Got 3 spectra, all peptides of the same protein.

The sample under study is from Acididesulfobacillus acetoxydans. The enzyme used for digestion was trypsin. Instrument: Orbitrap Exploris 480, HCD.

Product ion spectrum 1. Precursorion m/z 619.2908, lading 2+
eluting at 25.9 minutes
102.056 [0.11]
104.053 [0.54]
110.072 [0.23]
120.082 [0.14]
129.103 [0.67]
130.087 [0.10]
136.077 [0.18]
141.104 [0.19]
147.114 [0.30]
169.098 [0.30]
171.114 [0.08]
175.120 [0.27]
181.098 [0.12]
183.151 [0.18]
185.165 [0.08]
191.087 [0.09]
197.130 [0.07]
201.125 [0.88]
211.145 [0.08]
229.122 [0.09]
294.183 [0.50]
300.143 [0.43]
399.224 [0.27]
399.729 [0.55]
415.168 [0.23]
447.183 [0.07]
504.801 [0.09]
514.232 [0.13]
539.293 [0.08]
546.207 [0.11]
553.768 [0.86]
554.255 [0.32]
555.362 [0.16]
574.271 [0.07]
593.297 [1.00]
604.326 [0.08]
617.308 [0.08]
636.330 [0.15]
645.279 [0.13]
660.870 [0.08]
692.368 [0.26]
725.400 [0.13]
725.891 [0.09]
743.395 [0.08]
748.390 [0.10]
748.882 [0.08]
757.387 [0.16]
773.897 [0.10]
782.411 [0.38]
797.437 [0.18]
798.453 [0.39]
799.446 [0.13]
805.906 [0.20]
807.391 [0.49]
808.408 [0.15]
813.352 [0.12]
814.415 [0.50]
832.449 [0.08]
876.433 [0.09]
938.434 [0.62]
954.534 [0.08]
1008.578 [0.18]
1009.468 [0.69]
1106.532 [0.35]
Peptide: MPAMDVPSDFK (near certain, 99%)
Assigned peaks: 593.30 [y5] | 553.77 [y10++] | 1009.47 [y9] | 129.10 [y1-H2O] | 938.43 [y8] | 104.05 [immonium M] | 294.18 [y2] | 807.39 [y7] | 300.14 [b3] | 1106.53 [y10] | 169.10 [internal PA] | 147.11 [y1] | 692.37 [y6] | 415.17 [internal PAMD] | 141.10 [internal PA-CO] | 120.08 [immonium F] | 514.23 [internal PAMDV] | 645.28 [b6] | 546.21 [b5] | 130.09 [y1-NH3] | 197.13 [internal VP]

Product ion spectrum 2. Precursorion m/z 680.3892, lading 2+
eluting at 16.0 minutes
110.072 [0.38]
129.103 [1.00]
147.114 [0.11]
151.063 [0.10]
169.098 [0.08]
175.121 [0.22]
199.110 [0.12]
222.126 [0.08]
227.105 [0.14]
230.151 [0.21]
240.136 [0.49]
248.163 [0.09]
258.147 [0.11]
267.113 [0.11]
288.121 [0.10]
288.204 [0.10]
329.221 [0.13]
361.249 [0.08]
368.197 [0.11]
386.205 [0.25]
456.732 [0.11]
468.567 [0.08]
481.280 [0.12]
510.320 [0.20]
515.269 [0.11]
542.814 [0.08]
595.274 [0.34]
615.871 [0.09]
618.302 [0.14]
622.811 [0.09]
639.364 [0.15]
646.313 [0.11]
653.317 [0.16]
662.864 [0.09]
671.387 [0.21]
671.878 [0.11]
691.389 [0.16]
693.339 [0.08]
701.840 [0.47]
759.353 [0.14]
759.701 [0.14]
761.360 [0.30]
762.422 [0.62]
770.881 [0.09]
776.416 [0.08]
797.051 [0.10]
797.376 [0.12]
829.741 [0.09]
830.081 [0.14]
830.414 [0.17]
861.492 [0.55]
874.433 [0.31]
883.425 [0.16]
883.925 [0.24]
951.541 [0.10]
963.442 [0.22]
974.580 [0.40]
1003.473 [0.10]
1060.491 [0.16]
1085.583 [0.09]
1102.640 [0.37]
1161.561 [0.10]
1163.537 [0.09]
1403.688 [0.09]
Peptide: EKQLVAAQMITK (near certain, 99%)
Assigned peaks: 129.10 [y1-H2O] | 762.42 [y7] | 861.49 [y8] | 240.14 [b2-H2O] | 974.58 [y9] | 1102.64 [y10] | 386.21 [b3] | 230.15 [a2] | 671.39 [precursor-H2O++] | 691.39 [y6] | 481.28 [b4-H2O] | 147.11 [y1] | 368.20 [b3-H2O] | 671.88 [precursor-NH3++] | 258.15 [b2] | 615.87 [y11++] | 248.16 [y2] | 542.81 [y10-H2O++] | 361.25 [y3]
Likely interfering peptide: TKVLKDHEPEHPAAEEEHEHVVR (4+, m/z 679.85): 175.12 [y1] | 329.22 [b3] | 510.32 [y4] | 639.36 [y5] | 951.54 [b8]

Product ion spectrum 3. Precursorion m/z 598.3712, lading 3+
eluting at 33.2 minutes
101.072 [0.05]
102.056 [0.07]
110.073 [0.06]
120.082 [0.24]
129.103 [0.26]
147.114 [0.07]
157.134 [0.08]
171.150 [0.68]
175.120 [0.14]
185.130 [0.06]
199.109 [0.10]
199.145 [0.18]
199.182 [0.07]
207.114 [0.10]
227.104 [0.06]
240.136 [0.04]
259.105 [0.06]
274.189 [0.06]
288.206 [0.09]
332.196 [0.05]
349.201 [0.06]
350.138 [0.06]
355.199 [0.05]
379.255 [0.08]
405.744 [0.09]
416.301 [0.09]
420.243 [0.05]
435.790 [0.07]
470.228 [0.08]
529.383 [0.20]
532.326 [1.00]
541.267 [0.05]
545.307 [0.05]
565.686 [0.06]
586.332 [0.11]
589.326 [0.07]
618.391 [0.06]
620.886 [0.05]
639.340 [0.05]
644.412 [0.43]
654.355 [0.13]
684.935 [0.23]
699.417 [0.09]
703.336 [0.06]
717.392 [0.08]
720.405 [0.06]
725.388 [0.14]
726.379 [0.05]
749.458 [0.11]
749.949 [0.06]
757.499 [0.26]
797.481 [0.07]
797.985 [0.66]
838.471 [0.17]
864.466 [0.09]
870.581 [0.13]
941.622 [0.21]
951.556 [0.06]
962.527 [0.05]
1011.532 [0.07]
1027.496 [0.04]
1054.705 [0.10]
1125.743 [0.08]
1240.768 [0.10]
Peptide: VVPEKDALALIDLKIR (near certain, 99%)
Assigned peaks: 532.33 [y14+++] | 171.15 [a2] | 797.99 [y14++] | 644.41 [y5] | 757.50 [y6] | 684.94 [y12++] | 941.62 [y8] | 529.38 [y4] | 199.15 [b2] | 175.12 [y1] | 870.58 [y7] | 749.46 [y13++] | 1054.71 [y9] | 199.11 [internal PE-CO] | 1240.77 [y11] | 288.21 [y2] | 416.30 [y3] | 470.23 [internal PEKD] | 379.26 [y6++] | 157.13 [internal AL-CO] | 1125.74 [y10] | 435.79 [y7++] | 102.06 [immonium E] | 185.13 [internal AL] | 227.10 [internal PE] | 620.89 [y11++] | 541.27 [internal PEKDA] | 355.20 [internal PEK]

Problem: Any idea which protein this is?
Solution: Control of competence regulator ComK, YlbF/YmcA (DEACI_0144, A0A8S0W1L7).

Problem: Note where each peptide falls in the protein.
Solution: EKQLVAAQMITK (47-58), VVPEKDALALIDLKIR (59-74), MPAMDVPSDFK (139-149).

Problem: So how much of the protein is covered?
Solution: Coverage 25% (39/158 residues).